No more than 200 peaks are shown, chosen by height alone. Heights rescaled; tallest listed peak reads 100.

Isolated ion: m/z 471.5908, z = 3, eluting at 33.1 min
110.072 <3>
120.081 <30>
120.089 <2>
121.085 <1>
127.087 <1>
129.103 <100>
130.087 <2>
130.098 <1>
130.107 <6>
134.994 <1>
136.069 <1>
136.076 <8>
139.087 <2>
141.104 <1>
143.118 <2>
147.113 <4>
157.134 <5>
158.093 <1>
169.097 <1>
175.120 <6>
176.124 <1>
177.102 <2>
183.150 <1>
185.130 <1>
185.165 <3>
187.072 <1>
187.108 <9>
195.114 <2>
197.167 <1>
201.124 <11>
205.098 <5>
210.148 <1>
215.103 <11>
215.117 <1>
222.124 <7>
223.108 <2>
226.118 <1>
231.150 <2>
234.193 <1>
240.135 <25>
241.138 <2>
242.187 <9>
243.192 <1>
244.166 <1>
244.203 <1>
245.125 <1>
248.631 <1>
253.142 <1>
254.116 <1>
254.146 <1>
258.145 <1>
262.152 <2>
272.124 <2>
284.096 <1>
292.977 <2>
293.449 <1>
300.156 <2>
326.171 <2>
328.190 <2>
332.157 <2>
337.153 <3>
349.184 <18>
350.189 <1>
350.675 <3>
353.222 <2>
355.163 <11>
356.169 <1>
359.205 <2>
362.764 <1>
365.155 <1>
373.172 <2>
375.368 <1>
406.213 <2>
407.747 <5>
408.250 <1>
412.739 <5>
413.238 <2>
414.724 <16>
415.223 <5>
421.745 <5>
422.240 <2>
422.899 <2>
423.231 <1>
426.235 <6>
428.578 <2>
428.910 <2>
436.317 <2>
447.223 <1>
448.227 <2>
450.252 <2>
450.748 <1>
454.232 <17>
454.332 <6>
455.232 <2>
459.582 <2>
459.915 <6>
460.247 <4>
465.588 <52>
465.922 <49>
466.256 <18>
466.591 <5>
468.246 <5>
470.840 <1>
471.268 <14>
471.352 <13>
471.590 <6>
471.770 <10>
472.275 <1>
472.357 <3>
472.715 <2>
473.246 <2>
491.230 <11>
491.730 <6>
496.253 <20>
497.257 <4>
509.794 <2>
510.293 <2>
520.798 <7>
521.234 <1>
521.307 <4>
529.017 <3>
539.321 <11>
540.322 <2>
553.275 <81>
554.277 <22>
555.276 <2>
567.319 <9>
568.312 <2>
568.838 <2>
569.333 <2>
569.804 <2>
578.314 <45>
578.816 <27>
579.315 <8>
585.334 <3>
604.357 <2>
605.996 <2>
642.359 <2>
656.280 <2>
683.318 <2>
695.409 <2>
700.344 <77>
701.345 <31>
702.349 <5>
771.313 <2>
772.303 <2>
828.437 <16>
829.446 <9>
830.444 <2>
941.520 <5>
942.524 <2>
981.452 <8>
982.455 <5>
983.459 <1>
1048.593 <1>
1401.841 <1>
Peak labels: 120.08 [imm(F)] | 121.09 [imm(F) 13C] | 158.09 [y1-NH3] | 175.12 [y1] | 176.12 [y1 13C] | 177.10 [internal FG-CO] | 187.11 [internal DV-CO] | 205.10 [internal FG] | 215.10 [internal DV] | 240.14 [b2-H2O] | 241.14 [b2-H2O 13C] | 242.19 [internal LK] | 243.19 [internal LK 13C] | 245.13 [y2-NH3] | 248.63 [y4 2+] | 258.15 [b2] | 262.15 [y2] | 328.19 [internal DVL] | 332.16 [y3-NH3] | 349.18 [y3] | 350.19 [y3 13C] | 350.68 [y6 2+] | 355.16 [b3-H2O] | 356.17 [b3-H2O 13C] | 373.17 [b3] | 406.21 [y7-NH3 2+] | 414.72 [y7 2+] | 415.22 [y7 2+ 13C] | 421.75 [b7-H2O 2+] | 422.24 [b7-NH3 2+] | 428.58 [y11 3+] | 428.91 [y11 3+ 13C] | 450.25 [b8-H2O 2+] | 454.23 [b4-H2O] | 455.23 [b4-H2O 13C] | 465.59 [prec-H2O 3+] | 465.92 [prec-H2O 3+ 13C] | 466.26 [prec-H2O 3+ 13C2] | 466.59 [prec-H2O 3+ 13C3] | 471.59 [prec 3+] | 496.25 [y4] | 497.26 [y4 13C] | 520.80 [y9 2+] | 553.28 [y5] | 554.28 [y5 13C] | 555.28 [y5 13C2] | 567.32 [b5-H2O] | 569.80 [y10-NH3 2+] | 578.31 [y10 2+] | 578.82 [y10 2+ 13C] | 579.32 [y10 2+ 13C2] | 585.33 [b5] | 642.36 [y11 2+] | 683.32 [y6-NH3] | 695.41 [b6-H2O] | 700.34 [y6] | 701.35 [y6 13C] | 702.35 [y6 13C2] | 828.44 [y7] | 829.45 [y7 13C] | 830.44 [y7 13C2] | 941.52 [y8] | 942.52 [y8 13C]
Hits:
1. EKDVLKFGFSSR 0.99
Calculated monoisotopic mass: 1411.7460 Da | Intensity explained: 66% | Bond coverage: 11 of 11 | Precursor neutral mass: 1411.751 Da

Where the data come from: Sampled organism(s): Homo sapiens. Protease used: trypsin. Peptide fragmentation: HCD.